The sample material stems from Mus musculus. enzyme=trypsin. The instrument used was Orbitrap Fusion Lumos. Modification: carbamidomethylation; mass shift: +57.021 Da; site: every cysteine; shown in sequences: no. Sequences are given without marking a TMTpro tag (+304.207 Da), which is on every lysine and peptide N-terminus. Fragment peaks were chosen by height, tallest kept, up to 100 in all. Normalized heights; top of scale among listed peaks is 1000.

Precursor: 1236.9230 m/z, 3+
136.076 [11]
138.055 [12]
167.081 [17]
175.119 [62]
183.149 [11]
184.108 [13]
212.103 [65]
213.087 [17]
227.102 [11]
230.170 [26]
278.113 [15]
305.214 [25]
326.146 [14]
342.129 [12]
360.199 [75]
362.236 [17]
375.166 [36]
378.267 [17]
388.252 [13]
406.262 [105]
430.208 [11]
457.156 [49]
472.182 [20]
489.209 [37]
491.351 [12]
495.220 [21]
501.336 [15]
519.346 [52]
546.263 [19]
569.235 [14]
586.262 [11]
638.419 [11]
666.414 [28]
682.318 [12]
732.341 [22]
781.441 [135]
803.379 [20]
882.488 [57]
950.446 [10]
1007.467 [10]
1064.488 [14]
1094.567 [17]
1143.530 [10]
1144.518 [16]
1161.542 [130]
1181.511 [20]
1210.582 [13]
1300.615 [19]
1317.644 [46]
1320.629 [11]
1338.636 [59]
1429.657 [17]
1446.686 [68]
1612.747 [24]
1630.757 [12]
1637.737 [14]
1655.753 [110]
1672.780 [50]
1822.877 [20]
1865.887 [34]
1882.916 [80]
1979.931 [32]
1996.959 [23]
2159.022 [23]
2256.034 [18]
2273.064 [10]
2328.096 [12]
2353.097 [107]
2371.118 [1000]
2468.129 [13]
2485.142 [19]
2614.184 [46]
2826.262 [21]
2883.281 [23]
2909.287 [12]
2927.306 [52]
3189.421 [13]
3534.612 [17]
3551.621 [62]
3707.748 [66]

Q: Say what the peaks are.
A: {"175.119": "y1", "360.199": "y3", "546.263": "y5", "732.341": "y6", "803.379": "y7", "950.446": "y8", "1007.467": "y9", "1064.488": "y10", "1161.542": "y11", "1317.644": "y12", "1446.686": "y13", "1672.780": "y15", "1882.916": "y17", "1996.959": "y18", "2371.118": "y21", "406.262": "b1", "519.346": "b2", "666.414": "b3", "781.441": "b4", "882.488": "b5", "1094.567": "b7", "1338.636": "b9", "3534.612": "b29", "1143.530": "y11-H2O", "1144.518": "y11-NH3", "1300.615": "y12-NH3", "1429.657": "y13-NH3", "1655.753": "y15-NH3", "1865.887": "y17-NH3", "1979.931": "y18-NH3", "2353.097": "y21-H2O", "2468.129": "y22-H2O", "501.336": "b2-H2O", "1320.629": "b9-H2O", "378.267": "a1", "491.351": "a2", "638.419": "a3", "184.108": "internal-PN-CO", "212.103": "internal-PN", "213.087": "internal-PD", "227.102": "internal-PE", "278.113": "internal-NY", "342.129": "internal-PDE", "375.166": "internal-PNY", "430.208": "internal-PGGFA", "457.156": "internal-PDED", "489.209": "internal-PNYN", "586.262": "internal-PNYNP", "136.076": "imm. Y", "305.214": "intact tag"}

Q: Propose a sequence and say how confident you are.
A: TIFDTPDEDPNYNPLPEERPGGFAWGEGQR (almost certain, 99%)

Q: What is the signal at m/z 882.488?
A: m/z 882.488: b5, the first 5 residues (TIFDT), charge 1+.

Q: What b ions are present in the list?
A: b1, b2, b3, b4, b5, b7, b9 and b29.

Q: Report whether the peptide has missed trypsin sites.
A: There are none.